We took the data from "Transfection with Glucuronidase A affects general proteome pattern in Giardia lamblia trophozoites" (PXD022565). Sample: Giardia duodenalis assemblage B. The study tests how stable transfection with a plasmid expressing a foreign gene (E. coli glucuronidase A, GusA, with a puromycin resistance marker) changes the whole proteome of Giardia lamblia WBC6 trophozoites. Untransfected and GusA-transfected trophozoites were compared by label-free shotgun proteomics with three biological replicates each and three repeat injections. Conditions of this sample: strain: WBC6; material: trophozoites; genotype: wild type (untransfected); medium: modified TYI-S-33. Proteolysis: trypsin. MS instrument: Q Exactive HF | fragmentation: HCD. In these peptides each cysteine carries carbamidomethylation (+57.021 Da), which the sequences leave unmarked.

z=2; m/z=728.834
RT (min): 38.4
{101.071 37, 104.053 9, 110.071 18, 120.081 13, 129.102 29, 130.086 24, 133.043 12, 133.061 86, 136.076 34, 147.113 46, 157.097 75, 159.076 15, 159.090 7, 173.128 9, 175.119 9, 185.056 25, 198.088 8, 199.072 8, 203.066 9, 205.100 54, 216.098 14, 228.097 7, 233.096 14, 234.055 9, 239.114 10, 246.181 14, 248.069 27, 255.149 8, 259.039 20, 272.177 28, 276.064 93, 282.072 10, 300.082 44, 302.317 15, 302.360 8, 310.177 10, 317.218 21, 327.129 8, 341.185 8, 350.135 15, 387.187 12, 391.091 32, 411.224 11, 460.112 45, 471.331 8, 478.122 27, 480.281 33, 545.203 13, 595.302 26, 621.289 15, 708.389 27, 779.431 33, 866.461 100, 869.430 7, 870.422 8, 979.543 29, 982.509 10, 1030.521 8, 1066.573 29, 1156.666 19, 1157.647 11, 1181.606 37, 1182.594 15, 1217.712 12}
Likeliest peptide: DCDSLSALDYAVK
Assignment confidence: 99%
Alternatives: nothing close
Modifications: only the fixed ones
Chemical formula: C61H97N15O24S
Calculated mass: 1455.6552 Da
Protein match: Protein 21.1 (QR46_0232, A0A132P0C5)
Order taken from the database: D1-C2
Labelled peaks: 129.102 = y1-H2O, 130.086 = y1-NH3, 133.043 = imm C(cam), 136.076 = imm Y, 147.113 = y1, 159.076 = internal SA, 185.056 = internal DS-H2O, 203.066 = internal DS, 246.181 = y2, 248.069 = a2, 276.064 = b2, 317.218 = y3, 350.135 = internal DYA, 387.187 = internal SALD, 391.091 = b3, 460.112 = b4-H2O, 478.122 = b4, 480.281 = y4, 595.302 = y5, 708.389 = y6, 779.431 = y7, 866.461 = y8, 979.543 = y9, 1066.573 = y10, 1181.606 = y11